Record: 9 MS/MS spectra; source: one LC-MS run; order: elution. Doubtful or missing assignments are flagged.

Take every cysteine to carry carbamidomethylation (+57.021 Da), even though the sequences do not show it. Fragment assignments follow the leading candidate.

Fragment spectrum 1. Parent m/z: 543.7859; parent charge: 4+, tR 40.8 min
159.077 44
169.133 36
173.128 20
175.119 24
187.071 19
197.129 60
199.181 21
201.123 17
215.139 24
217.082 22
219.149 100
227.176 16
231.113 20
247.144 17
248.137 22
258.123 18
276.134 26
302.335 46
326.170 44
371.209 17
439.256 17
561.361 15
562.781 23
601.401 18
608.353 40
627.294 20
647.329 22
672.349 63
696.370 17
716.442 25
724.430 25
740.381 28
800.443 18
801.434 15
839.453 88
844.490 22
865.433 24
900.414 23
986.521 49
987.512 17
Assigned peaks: y1 (175.119), b9++ (562.781), y5 (601.401), y6 (716.442), y7 (844.490)
Rank 1: HLRDPEYVNAMQDSLLLR picked at isotope +2
Match confidence: 70%

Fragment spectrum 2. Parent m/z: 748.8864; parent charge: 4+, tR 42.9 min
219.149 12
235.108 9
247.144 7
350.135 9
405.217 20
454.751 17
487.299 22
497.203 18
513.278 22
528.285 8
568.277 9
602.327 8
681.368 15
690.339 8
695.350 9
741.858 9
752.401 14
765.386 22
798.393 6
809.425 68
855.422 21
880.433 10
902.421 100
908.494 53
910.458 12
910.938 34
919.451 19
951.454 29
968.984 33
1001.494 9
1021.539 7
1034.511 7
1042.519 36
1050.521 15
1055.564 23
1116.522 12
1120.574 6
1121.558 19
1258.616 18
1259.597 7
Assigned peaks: internal VF-CO (219.149), internal VF (247.144), internal ADY (350.135), b8++ (405.217), b9++ (454.751), y4 (487.299), b4 (513.278), b10++ (528.285), y5 (602.327), b6 (681.368), y18+++ (695.350), y13++ (741.858), b7 (752.401), y6 (765.386), y14++ (798.393), b8 (809.425), y15++ (855.422), b9 (908.494), y16-NH3++ (910.938), y16++ (919.451), y8 (951.454), y17++ (968.984), y18++ (1042.519), y9 (1050.521), b10 (1055.564), y10 (1121.558), y11 (1258.616)
Rank 1: IRQDPAAGVFVQNLSHHAVADYDAIQR picked at isotope +1
Match confidence: 99%
Mods: none; Theoretical neutral mass: 2990.5111 Da; Matched intensity: 72%

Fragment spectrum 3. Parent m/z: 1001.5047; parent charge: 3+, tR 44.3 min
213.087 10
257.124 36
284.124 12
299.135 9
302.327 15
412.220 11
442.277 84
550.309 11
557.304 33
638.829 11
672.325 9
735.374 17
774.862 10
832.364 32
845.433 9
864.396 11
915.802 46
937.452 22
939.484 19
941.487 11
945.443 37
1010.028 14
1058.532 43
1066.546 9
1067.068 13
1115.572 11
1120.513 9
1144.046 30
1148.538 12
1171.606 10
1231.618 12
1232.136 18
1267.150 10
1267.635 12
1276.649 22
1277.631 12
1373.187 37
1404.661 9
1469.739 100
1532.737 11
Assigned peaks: internal PD (213.087), b3 (257.124), internal APD (284.124), internal PSN (299.135), internal PSNI (412.220), y4 (442.277), y5 (557.304), y6 (672.325), y13++ (735.374), y7 (832.364), y17++ (941.487), y8 (945.443), y18++ (1010.028), y9 (1058.532), b11 (1120.513), y10 (1171.606), y22++ (1231.618), y23++ (1267.150), y11-H2O (1267.635), y25++ (1373.187), b14 (1404.661), y13 (1469.739), b15 (1532.737)
Rank 1: ANAPDAGCIIHGNLKPSNILLCDDGPLR picked at isotope +1
Match confidence: 99%
Mods: only the fixed ones; Theoretical neutral mass: 3000.4910 Da; Matched intensity: 67%

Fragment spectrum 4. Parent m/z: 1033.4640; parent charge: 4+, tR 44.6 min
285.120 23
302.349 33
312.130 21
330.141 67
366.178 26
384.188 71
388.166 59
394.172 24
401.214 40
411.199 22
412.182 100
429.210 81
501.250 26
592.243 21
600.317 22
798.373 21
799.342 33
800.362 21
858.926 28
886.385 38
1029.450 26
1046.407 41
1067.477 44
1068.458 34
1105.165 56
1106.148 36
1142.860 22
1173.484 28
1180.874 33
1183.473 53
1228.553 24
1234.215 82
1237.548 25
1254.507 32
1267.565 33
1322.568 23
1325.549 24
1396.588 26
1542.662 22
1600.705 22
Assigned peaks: b4-H2O (312.130), b4 (330.141), a5 (401.214), b5-H2O (411.199), b5-NH3 (412.182), b5 (429.210), y9++ (592.243), b8-H2O (799.342), y7 (886.385), y8 (1046.407), y29+++ (1067.477), y30+++ (1105.165), y31+++ (1142.860), y21++ (1173.484), y9 (1183.473), y10 (1254.507), y34+++ (1267.565), y24++ (1322.568), y11 (1325.549), y12 (1396.588), y28-NH3++ (1542.662), y29++ (1600.705)
Rank 1: GSANVCN(deam)LLVQEEAGLKDNSGCTALMAAAHCGHEEVCR picked at isotope +1
Match confidence: 50%
Other possibilities: GSANVCNLLVQEEAGLKDNSGCTALMAAAHCGHEEVCR picked at isotope +2, 35%
Either deamidation, or the instrument picked a heavier isotope.

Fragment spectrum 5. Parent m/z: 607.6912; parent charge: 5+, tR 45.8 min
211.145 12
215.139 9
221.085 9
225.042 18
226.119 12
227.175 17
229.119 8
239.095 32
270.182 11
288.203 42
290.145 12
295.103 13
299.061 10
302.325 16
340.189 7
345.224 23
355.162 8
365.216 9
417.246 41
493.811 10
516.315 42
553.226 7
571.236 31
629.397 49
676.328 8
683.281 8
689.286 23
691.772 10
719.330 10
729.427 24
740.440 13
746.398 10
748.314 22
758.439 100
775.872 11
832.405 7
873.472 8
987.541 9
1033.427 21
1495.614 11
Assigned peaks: internal LP (211.145), internal PQ (226.119), internal DL (229.119), y2 (288.203), internal PIE (340.189), internal PQE (355.162), y3 (417.246), y4 (516.315), internal PQETD (571.236), y5 (629.397), b17+++ (689.286), b11++ (691.772), b12++ (748.314), y6 (758.439), b17++ (1033.427), b12 (1495.614)
Rank 1: CKDCGHCVDLHLPQETDPIELVELR picked at isotope +1
Match confidence: 90%
Mods: only the fixed ones; Theoretical neutral mass: 3032.4154 Da; Matched intensity: 59%

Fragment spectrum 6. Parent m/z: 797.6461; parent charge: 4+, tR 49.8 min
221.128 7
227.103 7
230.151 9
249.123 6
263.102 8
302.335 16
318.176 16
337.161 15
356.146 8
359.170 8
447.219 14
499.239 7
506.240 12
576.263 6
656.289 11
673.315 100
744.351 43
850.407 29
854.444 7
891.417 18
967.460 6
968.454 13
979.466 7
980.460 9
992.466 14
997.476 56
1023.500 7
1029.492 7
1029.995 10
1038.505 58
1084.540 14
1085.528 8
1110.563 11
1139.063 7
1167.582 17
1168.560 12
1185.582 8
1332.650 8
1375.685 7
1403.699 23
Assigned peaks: internal FT-CO (221.128), internal PE (227.103), internal TK (230.151), internal FT (249.123), b2 (263.102), y3 (318.176), y6++ (337.161), internal PEE (356.146), internal PFN (359.170), y4 (447.219), b8++ (499.239), internal PFNF (506.240), y5 (576.263), y6-NH3 (656.289), y6 (673.315), y7 (744.351), b7 (850.407), y8 (891.417), b8-H2O (979.466), y9 (992.466), b8 (997.476), y19-H2O++ (1029.492), y19-NH3++ (1029.995), y19++ (1038.505), b9 (1110.563), b20-H2O++ (1139.063)
Rank 1: FDTKPFNFIPGERPIGFTETFAPEEGNK picked at isotope +2
Match confidence: 90%
Mods: none; Theoretical neutral mass: 3184.5506 Da; Matched intensity: 76%

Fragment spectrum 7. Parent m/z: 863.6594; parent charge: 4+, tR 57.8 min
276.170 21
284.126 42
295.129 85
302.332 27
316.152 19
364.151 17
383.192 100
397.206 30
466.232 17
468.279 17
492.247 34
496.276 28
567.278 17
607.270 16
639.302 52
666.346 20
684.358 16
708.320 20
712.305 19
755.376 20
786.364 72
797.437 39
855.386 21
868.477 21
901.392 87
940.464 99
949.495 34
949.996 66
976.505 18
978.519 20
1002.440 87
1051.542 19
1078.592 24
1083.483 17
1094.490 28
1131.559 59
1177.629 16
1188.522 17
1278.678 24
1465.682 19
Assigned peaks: internal FK (276.170), internal PGE (284.126), y2 (295.129), internal TDF (364.151), internal PGEV (383.192), b4 (397.206), a5 (468.279), internal TDFK (492.247), b5 (496.276), y5 (639.302), y6 (786.364), b8 (797.437), b9 (868.477), y7 (901.392), b18++ (940.464), y8 (1002.440), b11-H2O (1051.542), b22++ (1131.559), y9 (1188.522)
Rank 1: IPGEVTTVANSVWTHTGEPLGDWTDFKSEFE picked at isotope +2
Match confidence: 90%
Mods: none; Theoretical neutral mass: 3448.6099 Da; Matched intensity: 66%

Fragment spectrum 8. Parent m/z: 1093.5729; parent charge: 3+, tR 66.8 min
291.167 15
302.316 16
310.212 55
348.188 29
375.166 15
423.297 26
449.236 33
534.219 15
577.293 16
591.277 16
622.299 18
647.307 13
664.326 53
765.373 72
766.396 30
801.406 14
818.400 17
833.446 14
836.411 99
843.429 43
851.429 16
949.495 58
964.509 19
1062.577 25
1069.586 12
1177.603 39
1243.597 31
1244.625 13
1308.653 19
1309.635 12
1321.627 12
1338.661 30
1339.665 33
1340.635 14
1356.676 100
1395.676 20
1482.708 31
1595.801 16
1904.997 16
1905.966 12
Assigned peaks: y3 (291.167), y4 (348.188), b3-H2O (375.166), y5 (449.236), y6 (577.293), b5 (591.277), y7-NH3 (647.307), y7 (664.326), y8 (765.373), b7 (801.406), y9-H2O (818.400), y9 (836.411), y10 (949.495), y11 (1062.577), y12 (1177.603), b11 (1243.597), y13 (1308.653), b12-H2O (1338.661), b12-NH3 (1339.665), b12 (1356.676), y14 (1395.676), y15 (1482.708), y16 (1595.801)
Rank 1: YTQPTPIQENAIP(ox)LVLSSMDLLATSQTGSGK picked at isotope +2
Match confidence: 85%
Mods: oxidation on P13; Theoretical neutral mass: 3275.6595 Da; Matched intensity: 70%

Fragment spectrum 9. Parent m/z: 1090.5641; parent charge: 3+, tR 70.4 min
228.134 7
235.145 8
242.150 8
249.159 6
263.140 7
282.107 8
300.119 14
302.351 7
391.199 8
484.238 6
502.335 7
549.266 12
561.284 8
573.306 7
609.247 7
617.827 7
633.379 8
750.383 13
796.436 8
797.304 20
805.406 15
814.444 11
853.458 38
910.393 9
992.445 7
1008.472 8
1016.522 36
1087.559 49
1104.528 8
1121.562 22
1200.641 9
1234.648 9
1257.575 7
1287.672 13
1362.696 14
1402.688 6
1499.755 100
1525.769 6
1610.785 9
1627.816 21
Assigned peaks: internal NL (228.134), internal YV-CO (235.145), internal LQ (242.150), a2 (249.159), internal YV (263.140), internal QYV (391.199), y4 (502.335), b5 (549.266), internal PFTNL (573.306), y5 (633.379), y6 (796.436), y7 (853.458), b9 (1008.472), y8 (1016.522), y9 (1087.559), b10-NH3 (1104.528), b10 (1121.562), y10 (1200.641), b11 (1234.648), y11 (1287.672), b12 (1362.696), y12 (1402.688), b13 (1525.769)
Rank 1: IYSANPFTNLLQYVQP(ox)DSIAYGYMTLLR picked at isotope +2
Match confidence: 70%
Other possibilities: IYSANP(ox)FTNLLQYVQPDSIAYGYMTLLR picked at isotope +2, 10%
The peaks do not settle the modification site.

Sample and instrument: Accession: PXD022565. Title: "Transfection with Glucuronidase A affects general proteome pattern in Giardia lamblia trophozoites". The sample analysed here came from Giardia duodenalis assemblage B. Experimental condition: strain: WBC6; material: trophozoites; genotype: wild type (untransfected); medium: modified TYI-S-33. Digestion: trypsin. These are HCD spectra acquired on Q Exactive HF.